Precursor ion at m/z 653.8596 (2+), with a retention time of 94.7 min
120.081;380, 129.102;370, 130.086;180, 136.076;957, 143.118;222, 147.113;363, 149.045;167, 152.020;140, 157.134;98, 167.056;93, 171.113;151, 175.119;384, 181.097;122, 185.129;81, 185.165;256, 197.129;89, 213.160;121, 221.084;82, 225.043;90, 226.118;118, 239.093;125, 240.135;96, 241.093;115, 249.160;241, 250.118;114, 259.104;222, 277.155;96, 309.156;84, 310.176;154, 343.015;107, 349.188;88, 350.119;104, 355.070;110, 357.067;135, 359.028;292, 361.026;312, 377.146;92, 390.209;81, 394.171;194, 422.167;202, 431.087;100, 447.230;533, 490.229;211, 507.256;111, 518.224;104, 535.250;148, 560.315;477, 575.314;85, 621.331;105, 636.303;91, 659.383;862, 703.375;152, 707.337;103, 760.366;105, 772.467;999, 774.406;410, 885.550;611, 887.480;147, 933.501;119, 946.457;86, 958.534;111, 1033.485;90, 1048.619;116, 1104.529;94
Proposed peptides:
* GSNYLIVLGSQR: 0.99
PTMs: none; Molecular formula: C57H95N17O18; Precursor mass error: +0.4 ppm; Intensity explained: 54%; Bond coverage: 8 of 11; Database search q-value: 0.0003; Organism: Homo sapiens; Precursor neutral mass: 1305.705 Da; Order not shown by the fragments: G1-N3, S10-Q11
Peak annotations: 175.12 -> y1 | 390.21 -> y3 | 447.23 -> y4 | 560.32 -> y5 | 659.38 -> y6 | 772.47 -> y7 | 885.55 -> y8 | 1048.62 -> y9 | 259.10 -> b3 | 422.17 -> b4 | 535.25 -> b5 | 241.09 -> b3-H2O | 518.22 -> b5-NH3 | 394.17 -> a4 | 507.26 -> a5 | 143.12 -> int LG-CO | 171.11 -> int LG | 185.17 -> int IV-CO | 213.16 -> int IV | 249.16 -> int YL-CO | 277.16 -> int YL | 136.08 -> immonium Y

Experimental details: Sampled organism(s): Homo sapiens. The sample: strain: MOLM-14; material: cells; genotype: NRAS G12C; extract: multiplexed kinase inhibitor bead enrichment. Proteins were digested with trypsin. The instrument in this experiment was Q Exactive HF; ions were fragmented by HCD.